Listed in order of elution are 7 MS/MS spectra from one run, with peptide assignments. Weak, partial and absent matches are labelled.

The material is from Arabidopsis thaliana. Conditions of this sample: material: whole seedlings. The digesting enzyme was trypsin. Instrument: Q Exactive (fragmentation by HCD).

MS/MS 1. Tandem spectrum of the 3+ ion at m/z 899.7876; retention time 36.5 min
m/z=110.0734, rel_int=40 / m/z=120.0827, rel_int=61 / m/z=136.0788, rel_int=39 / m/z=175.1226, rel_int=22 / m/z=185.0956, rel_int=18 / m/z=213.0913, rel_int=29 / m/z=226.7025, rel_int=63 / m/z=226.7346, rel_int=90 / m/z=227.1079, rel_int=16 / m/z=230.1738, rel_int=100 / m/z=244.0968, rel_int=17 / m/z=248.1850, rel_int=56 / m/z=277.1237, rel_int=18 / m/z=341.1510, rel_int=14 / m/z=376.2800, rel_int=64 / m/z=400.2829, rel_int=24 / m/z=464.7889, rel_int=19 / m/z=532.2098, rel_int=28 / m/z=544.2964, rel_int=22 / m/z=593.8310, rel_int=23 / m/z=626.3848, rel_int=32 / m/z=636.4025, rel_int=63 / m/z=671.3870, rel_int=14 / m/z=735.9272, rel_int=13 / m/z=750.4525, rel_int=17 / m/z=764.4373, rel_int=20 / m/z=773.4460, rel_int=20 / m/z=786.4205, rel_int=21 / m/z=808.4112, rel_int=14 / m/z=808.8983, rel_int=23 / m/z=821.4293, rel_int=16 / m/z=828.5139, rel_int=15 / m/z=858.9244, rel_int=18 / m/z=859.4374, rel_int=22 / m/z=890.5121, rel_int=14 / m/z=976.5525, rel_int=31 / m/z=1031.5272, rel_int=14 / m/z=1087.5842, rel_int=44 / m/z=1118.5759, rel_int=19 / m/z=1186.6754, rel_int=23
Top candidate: [TMT6plex]-GLPEFEESAPDGFDPENPYK[TMT6plex] at M+1 (0.90)
Mods: a TMT 6/10/11-plex tag on the N-terminus and a TMT 6/10/11-plex tag on K20
Formula: C117[13C]8H180N24[15N]2O40
Cleavages seen: 9 of 19
Observed mass: 2696.341 Da (M+1 peak)
Fragment assignments:
m/z=110.0734, rel_int=40, label=? / m/z=120.0827, rel_int=61, label=imm(F) / m/z=136.0788, rel_int=39, label=imm(Y) / m/z=175.1226, rel_int=22, label=? / m/z=185.0956, rel_int=18, label=? / m/z=213.0913, rel_int=29, label=? / m/z=226.7025, rel_int=63, label=? / m/z=226.7346, rel_int=90, label=? / m/z=227.1079, rel_int=16, label=? / m/z=230.1738, rel_int=100, label=intact tag / m/z=244.0968, rel_int=17, label=? / m/z=248.1850, rel_int=56, label=? / m/z=277.1237, rel_int=18, label=? / m/z=341.1510, rel_int=14, label=int(PEN) / m/z=376.2800, rel_int=64, label=y1 / m/z=400.2829, rel_int=24, label=b2 / m/z=464.7889, rel_int=19, label=? / m/z=532.2098, rel_int=28, label=int(PDGFD) / m/z=544.2964, rel_int=22, label=? / m/z=593.8310, rel_int=23, label=? / m/z=626.3848, rel_int=32, label=b4 / m/z=636.4025, rel_int=63, label=y3 / m/z=671.3870, rel_int=14, label=? / m/z=735.9272, rel_int=13, label=? / m/z=750.4525, rel_int=17, label=y4 / m/z=764.4373, rel_int=20, label=? / m/z=773.4460, rel_int=20, label=b5 / m/z=786.4205, rel_int=21, label=? / m/z=808.4112, rel_int=14, label=? / m/z=808.8983, rel_int=23, label=? / m/z=821.4293, rel_int=16, label=? / m/z=828.5139, rel_int=15, label=? / m/z=858.9244, rel_int=18, label=? / m/z=859.4374, rel_int=22, label=? / m/z=890.5121, rel_int=14, label=? / m/z=976.5525, rel_int=31, label=y6 / m/z=1031.5272, rel_int=14, label=b7 / m/z=1087.5842, rel_int=44, label=? / m/z=1118.5759, rel_int=19, label=b8 / m/z=1186.6754, rel_int=23, label=?

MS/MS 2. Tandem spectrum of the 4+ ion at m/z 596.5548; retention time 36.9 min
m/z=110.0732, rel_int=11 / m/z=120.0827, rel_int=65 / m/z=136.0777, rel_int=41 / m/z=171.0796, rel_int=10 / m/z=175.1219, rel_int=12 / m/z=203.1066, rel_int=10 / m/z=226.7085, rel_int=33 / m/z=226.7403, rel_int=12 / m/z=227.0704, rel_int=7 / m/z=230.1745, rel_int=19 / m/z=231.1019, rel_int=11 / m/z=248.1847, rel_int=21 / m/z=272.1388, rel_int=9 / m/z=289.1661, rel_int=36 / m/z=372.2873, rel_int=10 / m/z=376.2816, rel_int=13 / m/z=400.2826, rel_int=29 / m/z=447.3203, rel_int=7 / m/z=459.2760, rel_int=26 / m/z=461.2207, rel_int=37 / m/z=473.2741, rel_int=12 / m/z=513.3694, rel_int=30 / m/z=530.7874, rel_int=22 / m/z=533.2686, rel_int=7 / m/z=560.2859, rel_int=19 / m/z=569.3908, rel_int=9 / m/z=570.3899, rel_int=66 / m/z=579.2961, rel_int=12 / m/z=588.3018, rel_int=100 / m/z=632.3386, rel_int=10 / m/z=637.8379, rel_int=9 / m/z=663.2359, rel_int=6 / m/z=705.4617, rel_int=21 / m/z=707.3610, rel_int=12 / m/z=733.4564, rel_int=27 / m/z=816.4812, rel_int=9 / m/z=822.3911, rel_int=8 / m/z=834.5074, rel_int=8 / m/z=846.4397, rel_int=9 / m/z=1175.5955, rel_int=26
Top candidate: [TMT6plex]-GILGYTE[Dehydrated]DDVVSTDFVGDNR (0.50) or [TMT6plex]-GILGYT[Dehydrated]EDDVVSTDFVGDNR (0.20) or [TMT6plex]-GILGYTED[Dehydrated]DVVSTDFVGDNR (0.15)
Observed mass: 2382.190 Da
Fragment assignments, taking the likeliest candidate:
m/z=110.0732, rel_int=11, label=? / m/z=120.0827, rel_int=65, label=imm(F) / m/z=136.0777, rel_int=41, label=imm(Y) / m/z=171.0796, rel_int=10, label=? / m/z=175.1219, rel_int=12, label=y1 / m/z=203.1066, rel_int=10, label=? / m/z=226.7085, rel_int=33, label=? / m/z=226.7403, rel_int=12, label=? / m/z=227.0704, rel_int=7, label=int(E[Dehydrated]D) / m/z=230.1745, rel_int=19, label=intact tag / m/z=231.1019, rel_int=11, label=? / m/z=248.1847, rel_int=21, label=? / m/z=272.1388, rel_int=9, label=y2-NH3 / m/z=289.1661, rel_int=36, label=y2 / m/z=372.2873, rel_int=10, label=a2 / m/z=376.2816, rel_int=13, label=? / m/z=400.2826, rel_int=29, label=b2 / m/z=447.3203, rel_int=7, label=? / m/z=459.2760, rel_int=26, label=? / m/z=461.2207, rel_int=37, label=y4 / m/z=473.2741, rel_int=12, label=? / m/z=513.3694, rel_int=30, label=b3 / m/z=530.7874, rel_int=22, label=? / m/z=533.2686, rel_int=7, label=? / m/z=560.2859, rel_int=19, label=y5 / m/z=569.3908, rel_int=9, label=? / m/z=570.3899, rel_int=66, label=b4 / m/z=579.2961, rel_int=12, label=? / m/z=588.3018, rel_int=100, label=? / m/z=632.3386, rel_int=10, label=? / m/z=637.8379, rel_int=9, label=? / m/z=663.2359, rel_int=6, label=? / m/z=705.4617, rel_int=21, label=a5 / m/z=707.3610, rel_int=12, label=y6 / m/z=733.4564, rel_int=27, label=b5 / m/z=816.4812, rel_int=9, label=? / m/z=822.3911, rel_int=8, label=y7 / m/z=834.5074, rel_int=8, label=b6 / m/z=846.4397, rel_int=9, label=? / m/z=1175.5955, rel_int=26, label=b9

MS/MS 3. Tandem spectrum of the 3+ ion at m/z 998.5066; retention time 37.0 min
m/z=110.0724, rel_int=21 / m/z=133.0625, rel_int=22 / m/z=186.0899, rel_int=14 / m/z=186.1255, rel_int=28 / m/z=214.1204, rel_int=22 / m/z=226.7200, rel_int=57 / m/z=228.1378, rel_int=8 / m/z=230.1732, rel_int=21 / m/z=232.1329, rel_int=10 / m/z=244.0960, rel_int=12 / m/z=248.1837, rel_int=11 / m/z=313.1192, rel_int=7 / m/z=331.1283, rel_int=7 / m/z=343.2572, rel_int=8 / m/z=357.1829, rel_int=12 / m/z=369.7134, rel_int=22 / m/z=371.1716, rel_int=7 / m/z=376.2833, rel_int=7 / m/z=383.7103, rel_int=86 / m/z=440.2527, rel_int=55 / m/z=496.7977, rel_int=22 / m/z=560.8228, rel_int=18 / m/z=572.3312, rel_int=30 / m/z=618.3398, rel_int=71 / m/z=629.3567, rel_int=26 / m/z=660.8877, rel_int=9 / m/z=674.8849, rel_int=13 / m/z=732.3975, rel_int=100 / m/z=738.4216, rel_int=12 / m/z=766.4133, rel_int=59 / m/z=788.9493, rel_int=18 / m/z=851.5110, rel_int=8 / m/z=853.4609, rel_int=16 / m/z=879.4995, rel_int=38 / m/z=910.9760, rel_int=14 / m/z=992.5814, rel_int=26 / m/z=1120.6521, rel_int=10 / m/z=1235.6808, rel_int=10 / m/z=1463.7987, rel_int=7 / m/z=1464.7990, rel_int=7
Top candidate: [TMT6plex]-LNDGHILQDIDIEDQSEGGANALNVN (0.99)
Mods: a TMT 6/10/11-plex tag on the N-terminus
Formula: C122[13C]4H202N35[15N]O48
Cleavages seen: 15 of 25
Observed mass: 2992.498 Da
Fragment assignments:
m/z=110.0724, rel_int=21, label=imm(H) / m/z=133.0625, rel_int=22, label=y1 / m/z=186.0899, rel_int=14, label=int(AN) / m/z=186.1255, rel_int=28, label=? / m/z=214.1204, rel_int=22, label=y2-H2O / m/z=226.7200, rel_int=57, label=? / m/z=228.1378, rel_int=8, label=int(LN) / m/z=230.1732, rel_int=21, label=intact tag / m/z=232.1329, rel_int=10, label=y2 / m/z=244.0960, rel_int=12, label=int(QD) / m/z=248.1837, rel_int=11, label=? / m/z=313.1192, rel_int=7, label=int(DQS-H2O) / m/z=331.1283, rel_int=7, label=int(DQS) / m/z=343.2572, rel_int=8, label=b1 / m/z=357.1829, rel_int=12, label=int(LQD) / m/z=369.7134, rel_int=22, label=? / m/z=371.1716, rel_int=7, label=? / m/z=376.2833, rel_int=7, label=? / m/z=383.7103, rel_int=86, label=b5++ / m/z=440.2527, rel_int=55, label=b6++ / m/z=496.7977, rel_int=22, label=b7++ / m/z=560.8228, rel_int=18, label=b8++ / m/z=572.3312, rel_int=30, label=b3 / m/z=618.3398, rel_int=71, label=b9++ / m/z=629.3567, rel_int=26, label=b4 / m/z=660.8877, rel_int=9, label=? / m/z=674.8849, rel_int=13, label=b10++ / m/z=732.3975, rel_int=100, label=b11++ / m/z=738.4216, rel_int=12, label=a5 / m/z=766.4133, rel_int=59, label=b5 / m/z=788.9493, rel_int=18, label=b12++ / m/z=851.5110, rel_int=8, label=a6 / m/z=853.4609, rel_int=16, label=b13++ / m/z=879.4995, rel_int=38, label=b6 / m/z=910.9760, rel_int=14, label=b14++ / m/z=992.5814, rel_int=26, label=b7 / m/z=1120.6521, rel_int=10, label=b8 / m/z=1235.6808, rel_int=10, label=b9 / m/z=1463.7987, rel_int=7, label=b11 / m/z=1464.7990, rel_int=7, label=b11 isotope

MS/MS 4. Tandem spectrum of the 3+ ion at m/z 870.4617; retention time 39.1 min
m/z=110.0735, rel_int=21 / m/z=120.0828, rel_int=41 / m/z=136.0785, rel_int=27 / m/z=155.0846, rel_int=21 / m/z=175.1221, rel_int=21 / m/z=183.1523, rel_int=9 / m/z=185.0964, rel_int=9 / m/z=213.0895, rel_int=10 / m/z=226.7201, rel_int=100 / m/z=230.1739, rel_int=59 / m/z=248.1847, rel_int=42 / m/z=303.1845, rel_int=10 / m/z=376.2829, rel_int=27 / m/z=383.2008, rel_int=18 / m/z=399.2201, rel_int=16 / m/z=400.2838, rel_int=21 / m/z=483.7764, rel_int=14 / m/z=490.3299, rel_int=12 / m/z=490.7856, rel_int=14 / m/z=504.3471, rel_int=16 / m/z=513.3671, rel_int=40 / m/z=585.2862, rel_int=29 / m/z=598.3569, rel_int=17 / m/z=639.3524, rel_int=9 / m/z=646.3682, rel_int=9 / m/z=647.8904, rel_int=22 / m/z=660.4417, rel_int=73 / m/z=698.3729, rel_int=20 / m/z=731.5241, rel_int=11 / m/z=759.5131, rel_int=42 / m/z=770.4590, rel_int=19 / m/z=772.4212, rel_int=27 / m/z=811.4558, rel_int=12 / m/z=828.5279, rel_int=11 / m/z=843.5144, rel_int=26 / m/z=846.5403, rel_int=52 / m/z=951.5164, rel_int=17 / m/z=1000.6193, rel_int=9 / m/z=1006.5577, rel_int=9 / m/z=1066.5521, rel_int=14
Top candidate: [TMT6plex]-GILFVSPGLDSYDGM[Oxidation]IIGEHSR at M+1 (0.99)
Mods: a TMT 6/10/11-plex tag on the N-terminus and oxidation on M15
Formula: C113[13C]4H183N28[15N]O36S
Cleavages seen: 11 of 21
Observed mass: 2608.363 Da (M+1 peak)
Fragment assignments:
m/z=110.0735, rel_int=21, label=imm(H) / m/z=120.0828, rel_int=41, label=imm(F) / m/z=136.0785, rel_int=27, label=imm(Y) / m/z=155.0846, rel_int=21, label=int(PG) / m/z=175.1221, rel_int=21, label=y1 / m/z=183.1523, rel_int=9, label=? / m/z=185.0964, rel_int=9, label=int(SP) / m/z=213.0895, rel_int=10, label=? / m/z=226.7201, rel_int=100, label=? / m/z=230.1739, rel_int=59, label=intact tag / m/z=248.1847, rel_int=42, label=? / m/z=303.1845, rel_int=10, label=? / m/z=376.2829, rel_int=27, label=? / m/z=383.2008, rel_int=18, label=int(PGLD) / m/z=399.2201, rel_int=16, label=y3 / m/z=400.2838, rel_int=21, label=b2 / m/z=483.7764, rel_int=14, label=? / m/z=490.3299, rel_int=12, label=? / m/z=490.7856, rel_int=14, label=? / m/z=504.3471, rel_int=16, label=? / m/z=513.3671, rel_int=40, label=b3 / m/z=585.2862, rel_int=29, label=y5 / m/z=598.3569, rel_int=17, label=? / m/z=639.3524, rel_int=9, label=? / m/z=646.3682, rel_int=9, label=? / m/z=647.8904, rel_int=22, label=? / m/z=660.4417, rel_int=73, label=b4 / m/z=698.3729, rel_int=20, label=y6 / m/z=731.5241, rel_int=11, label=a5 / m/z=759.5131, rel_int=42, label=b5 / m/z=770.4590, rel_int=19, label=? / m/z=772.4212, rel_int=27, label=? / m/z=811.4558, rel_int=12, label=y7 / m/z=828.5279, rel_int=11, label=b6-H2O / m/z=843.5144, rel_int=26, label=? / m/z=846.5403, rel_int=52, label=b6 / m/z=951.5164, rel_int=17, label=y9-CH4SO / m/z=1000.6193, rel_int=9, label=b8 / m/z=1006.5577, rel_int=9, label=? / m/z=1066.5521, rel_int=14, label=y10-CH4SO

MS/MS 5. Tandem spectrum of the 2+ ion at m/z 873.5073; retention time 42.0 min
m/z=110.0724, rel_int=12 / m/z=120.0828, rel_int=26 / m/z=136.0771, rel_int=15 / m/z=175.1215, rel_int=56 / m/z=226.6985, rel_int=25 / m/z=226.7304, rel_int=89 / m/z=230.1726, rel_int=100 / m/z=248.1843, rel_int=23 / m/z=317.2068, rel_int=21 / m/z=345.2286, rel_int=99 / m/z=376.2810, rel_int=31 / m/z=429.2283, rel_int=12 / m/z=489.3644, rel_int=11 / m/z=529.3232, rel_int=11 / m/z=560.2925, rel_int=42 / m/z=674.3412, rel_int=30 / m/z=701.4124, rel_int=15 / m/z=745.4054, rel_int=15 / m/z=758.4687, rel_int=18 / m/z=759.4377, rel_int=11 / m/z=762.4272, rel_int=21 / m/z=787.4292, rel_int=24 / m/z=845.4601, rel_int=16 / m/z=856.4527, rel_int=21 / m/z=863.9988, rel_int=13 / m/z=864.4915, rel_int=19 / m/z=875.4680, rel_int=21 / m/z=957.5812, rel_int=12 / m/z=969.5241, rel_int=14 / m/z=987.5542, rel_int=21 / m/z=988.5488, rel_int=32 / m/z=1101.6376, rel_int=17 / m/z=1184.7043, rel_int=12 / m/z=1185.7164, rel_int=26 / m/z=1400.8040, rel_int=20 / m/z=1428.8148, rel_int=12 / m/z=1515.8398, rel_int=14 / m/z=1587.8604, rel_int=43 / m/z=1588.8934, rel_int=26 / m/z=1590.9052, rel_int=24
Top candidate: [TMT6plex]-SQDNISIIIADLGR at M+2 (0.99)
Mods: a TMT 6/10/11-plex tag on the N-terminus
Formula: C72[13C]4H131N20[15N]O25
Cleavages seen: 7 of 13
Observed mass: 1745.000 Da (M+2 peak)
Fragment assignments:
m/z=110.0724, rel_int=12, label=? / m/z=120.0828, rel_int=26, label=? / m/z=136.0771, rel_int=15, label=? / m/z=175.1215, rel_int=56, label=y1 / m/z=226.6985, rel_int=25, label=? / m/z=226.7304, rel_int=89, label=? / m/z=230.1726, rel_int=100, label=intact tag / m/z=248.1843, rel_int=23, label=? / m/z=317.2068, rel_int=21, label=b1 / m/z=345.2286, rel_int=99, label=y3 / m/z=376.2810, rel_int=31, label=? / m/z=429.2283, rel_int=12, label=? / m/z=489.3644, rel_int=11, label=? / m/z=529.3232, rel_int=11, label=? / m/z=560.2925, rel_int=42, label=b3 / m/z=674.3412, rel_int=30, label=b4 / m/z=701.4124, rel_int=15, label=? / m/z=745.4054, rel_int=15, label=? / m/z=758.4687, rel_int=18, label=? / m/z=759.4377, rel_int=11, label=a5 / m/z=762.4272, rel_int=21, label=? / m/z=787.4292, rel_int=24, label=b5 / m/z=845.4601, rel_int=16, label=? / m/z=856.4527, rel_int=21, label=b6-H2O / m/z=863.9988, rel_int=13, label=p-NH3++ / m/z=864.4915, rel_int=19, label=p-NH3++ isotope / m/z=875.4680, rel_int=21, label=? / m/z=957.5812, rel_int=12, label=y9 / m/z=969.5241, rel_int=14, label=b7-H2O / m/z=987.5542, rel_int=21, label=b7 / m/z=988.5488, rel_int=32, label=b7 isotope / m/z=1101.6376, rel_int=17, label=? / m/z=1184.7043, rel_int=12, label=y11 / m/z=1185.7164, rel_int=26, label=y11 isotope / m/z=1400.8040, rel_int=20, label=? / m/z=1428.8148, rel_int=12, label=? / m/z=1515.8398, rel_int=14, label=? / m/z=1587.8604, rel_int=43, label=? / m/z=1588.8934, rel_int=26, label=? / m/z=1590.9052, rel_int=24, label=?

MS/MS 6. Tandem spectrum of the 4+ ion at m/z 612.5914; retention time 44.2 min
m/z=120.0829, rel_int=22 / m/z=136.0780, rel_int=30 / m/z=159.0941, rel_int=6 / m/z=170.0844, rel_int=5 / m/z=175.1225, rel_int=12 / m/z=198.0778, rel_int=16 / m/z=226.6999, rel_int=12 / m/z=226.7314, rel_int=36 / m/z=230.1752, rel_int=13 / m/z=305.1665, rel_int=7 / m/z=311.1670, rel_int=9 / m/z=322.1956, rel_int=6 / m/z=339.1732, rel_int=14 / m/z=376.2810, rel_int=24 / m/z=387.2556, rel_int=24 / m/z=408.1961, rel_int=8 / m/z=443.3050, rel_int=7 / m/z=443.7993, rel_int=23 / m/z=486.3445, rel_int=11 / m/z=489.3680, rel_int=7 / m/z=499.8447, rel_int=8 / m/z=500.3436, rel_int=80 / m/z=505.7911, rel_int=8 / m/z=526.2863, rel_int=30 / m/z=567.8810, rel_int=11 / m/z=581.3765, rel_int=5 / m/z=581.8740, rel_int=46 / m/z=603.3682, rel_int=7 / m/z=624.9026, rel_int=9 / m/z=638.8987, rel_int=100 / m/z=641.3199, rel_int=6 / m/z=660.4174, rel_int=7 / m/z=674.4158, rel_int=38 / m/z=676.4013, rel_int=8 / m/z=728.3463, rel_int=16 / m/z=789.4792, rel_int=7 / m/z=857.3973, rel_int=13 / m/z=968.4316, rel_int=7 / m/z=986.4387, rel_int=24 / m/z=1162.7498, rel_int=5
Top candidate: [TMT6plex]-K[TMT6plex]ADLLYNAIEESN[Deamidated]GFFR at M+1 (0.90)
Mods: a TMT 6/10/11-plex tag on the N-terminus, a TMT 6/10/11-plex tag on K1 and deamidation on N13
Formula: C106[13C]8H174N24[15N]2O33
Cleavages seen: 13 of 16
Observed mass: 2446.336 Da (M+1 peak)
Fragment assignments:
m/z=120.0829, rel_int=22, label=imm(F) / m/z=136.0780, rel_int=30, label=imm(Y) / m/z=159.0941, rel_int=6, label=? / m/z=170.0844, rel_int=5, label=? / m/z=175.1225, rel_int=12, label=y1 / m/z=198.0778, rel_int=16, label=? / m/z=226.6999, rel_int=12, label=? / m/z=226.7314, rel_int=36, label=? / m/z=230.1752, rel_int=13, label=intact tag / m/z=305.1665, rel_int=7, label=y2-NH3 / m/z=311.1670, rel_int=9, label=? / m/z=322.1956, rel_int=6, label=y2 / m/z=339.1732, rel_int=14, label=? / m/z=376.2810, rel_int=24, label=? / m/z=387.2556, rel_int=24, label=b3++ / m/z=408.1961, rel_int=8, label=? / m/z=443.3050, rel_int=7, label=? / m/z=443.7993, rel_int=23, label=b4++ / m/z=486.3445, rel_int=11, label=? / m/z=489.3680, rel_int=7, label=? / m/z=499.8447, rel_int=8, label=? / m/z=500.3436, rel_int=80, label=b5++ / m/z=505.7911, rel_int=8, label=? / m/z=526.2863, rel_int=30, label=y4 / m/z=567.8810, rel_int=11, label=? / m/z=581.3765, rel_int=5, label=? / m/z=581.8740, rel_int=46, label=b6++ / m/z=603.3682, rel_int=7, label=? / m/z=624.9026, rel_int=9, label=? / m/z=638.8987, rel_int=100, label=b7++ / m/z=641.3199, rel_int=6, label=y5 / m/z=660.4174, rel_int=7, label=? / m/z=674.4158, rel_int=38, label=b8++ / m/z=676.4013, rel_int=8, label=? / m/z=728.3463, rel_int=16, label=y6 / m/z=789.4792, rel_int=7, label=? / m/z=857.3973, rel_int=13, label=y7 / m/z=968.4316, rel_int=7, label=y8-H2O / m/z=986.4387, rel_int=24, label=y8 / m/z=1162.7498, rel_int=5, label=b6

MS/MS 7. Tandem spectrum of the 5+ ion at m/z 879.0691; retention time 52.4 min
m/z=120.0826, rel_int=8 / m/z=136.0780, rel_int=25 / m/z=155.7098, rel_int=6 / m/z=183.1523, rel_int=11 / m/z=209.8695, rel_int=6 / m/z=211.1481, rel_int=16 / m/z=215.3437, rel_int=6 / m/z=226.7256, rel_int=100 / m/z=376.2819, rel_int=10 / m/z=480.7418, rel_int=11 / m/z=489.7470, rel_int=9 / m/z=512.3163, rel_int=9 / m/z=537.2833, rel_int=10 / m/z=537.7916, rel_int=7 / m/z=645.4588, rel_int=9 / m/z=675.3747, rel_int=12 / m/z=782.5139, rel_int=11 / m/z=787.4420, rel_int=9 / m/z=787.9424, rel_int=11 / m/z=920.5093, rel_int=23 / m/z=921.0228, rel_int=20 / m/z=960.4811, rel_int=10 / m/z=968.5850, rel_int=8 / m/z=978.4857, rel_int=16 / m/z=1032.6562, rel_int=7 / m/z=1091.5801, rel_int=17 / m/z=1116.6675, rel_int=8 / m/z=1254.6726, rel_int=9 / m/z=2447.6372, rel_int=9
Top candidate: [TMT6plex]-NPAYSDTLYVAPLIGPDTVSTM[Oxidation]PDQALEAFADHGIVK[TMT6plex] (0.90)
Mods: a TMT 6/10/11-plex tag on the N-terminus, oxidation on M22 and a TMT 6/10/11-plex tag on K37
Formula: C192[13C]8H310N44[15N]2O62S
Cleavages seen: 9 of 36
Observed mass: 4390.309 Da
Fragment assignments:
m/z=120.0826, rel_int=8, label=imm(F) / m/z=136.0780, rel_int=25, label=imm(Y) / m/z=155.7098, rel_int=6, label=? / m/z=183.1523, rel_int=11, label=? / m/z=209.8695, rel_int=6, label=? / m/z=211.1481, rel_int=16, label=? / m/z=215.3437, rel_int=6, label=? / m/z=226.7256, rel_int=100, label=? / m/z=376.2819, rel_int=10, label=y1 / m/z=480.7418, rel_int=11, label=? / m/z=489.7470, rel_int=9, label=? / m/z=512.3163, rel_int=9, label=b3 / m/z=537.2833, rel_int=10, label=? / m/z=537.7916, rel_int=7, label=? / m/z=645.4588, rel_int=9, label=y4 / m/z=675.3747, rel_int=12, label=b4 / m/z=782.5139, rel_int=11, label=y5 / m/z=787.4420, rel_int=9, label=? / m/z=787.9424, rel_int=11, label=? / m/z=920.5093, rel_int=23, label=y15++ / m/z=921.0228, rel_int=20, label=y15++ isotope / m/z=960.4811, rel_int=10, label=b7-H2O / m/z=968.5850, rel_int=8, label=y7 / m/z=978.4857, rel_int=16, label=b7 / m/z=1032.6562, rel_int=7, label=? / m/z=1091.5801, rel_int=17, label=b8 / m/z=1116.6675, rel_int=8, label=? / m/z=1254.6726, rel_int=9, label=? / m/z=2447.6372, rel_int=9, label=?